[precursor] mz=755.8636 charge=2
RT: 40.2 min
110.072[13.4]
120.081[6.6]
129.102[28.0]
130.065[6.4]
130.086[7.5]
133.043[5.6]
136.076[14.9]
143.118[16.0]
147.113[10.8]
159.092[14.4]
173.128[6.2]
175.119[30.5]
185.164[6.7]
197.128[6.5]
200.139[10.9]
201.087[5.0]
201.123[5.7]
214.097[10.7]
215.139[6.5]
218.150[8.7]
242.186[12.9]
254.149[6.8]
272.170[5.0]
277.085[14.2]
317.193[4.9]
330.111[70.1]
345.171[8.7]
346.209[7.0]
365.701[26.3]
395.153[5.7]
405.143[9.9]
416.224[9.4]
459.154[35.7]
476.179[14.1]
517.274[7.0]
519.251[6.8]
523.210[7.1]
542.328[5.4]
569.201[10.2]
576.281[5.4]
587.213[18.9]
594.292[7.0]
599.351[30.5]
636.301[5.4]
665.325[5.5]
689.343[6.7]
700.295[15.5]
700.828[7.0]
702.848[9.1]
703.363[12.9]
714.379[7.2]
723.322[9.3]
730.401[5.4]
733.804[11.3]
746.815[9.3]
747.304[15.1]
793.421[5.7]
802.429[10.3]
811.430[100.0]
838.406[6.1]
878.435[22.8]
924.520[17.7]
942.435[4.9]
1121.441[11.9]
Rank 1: [Gln->pyro-Glu]-QAM[Oxidation]EQLPDGPVQAK
ID confidence: near certain, 99%
Other contenders: nothing close
PTMs: cyclisation to pyroglutamate on the N-terminus and oxidation on M3 | Precursor mass error: -0.5 ppm | Explained intensity: 56%
Fragment matches: 129.102: y1-H2O | 130.086: y1-NH3 | 147.113: y1 | 197.128: internal-PV | 200.139: y2-H2O | 201.123: y2-NH3 | 218.150: y2 | 254.149: internal-GPV | 277.085: internal-M[Oxidation]E | 330.111: b3 | 346.209: y3 | 395.153: b4-CH4SO | 405.143: internal-M[Oxidation]EQ | 459.154: b4 | 476.179: internal-AM[Oxidation]EQ | 523.210: b5-CH4SO | 542.328: y5 | 569.201: b5-H2O | 587.213: b5 | 594.292: internal-PDGPVQ | 599.351: y6 | 636.301: b6-CH4SO | 700.295: b6 | 714.379: y7 | 793.421: y8-H2O | 811.430: y8 | 924.520: y9

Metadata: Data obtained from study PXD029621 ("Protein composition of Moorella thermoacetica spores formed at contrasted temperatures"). Sample: Moorella thermoacetica ATCC 39073. Recorded for this sample: strain: ATCC 39073; material: spores; treatment: sporulation at 55 °C; medium: meat liver agar; extract: total spore protein extract. Peptides were produced with trypsin as the protease. Fragmentation by HCD; spectra measured on Exactive Plus.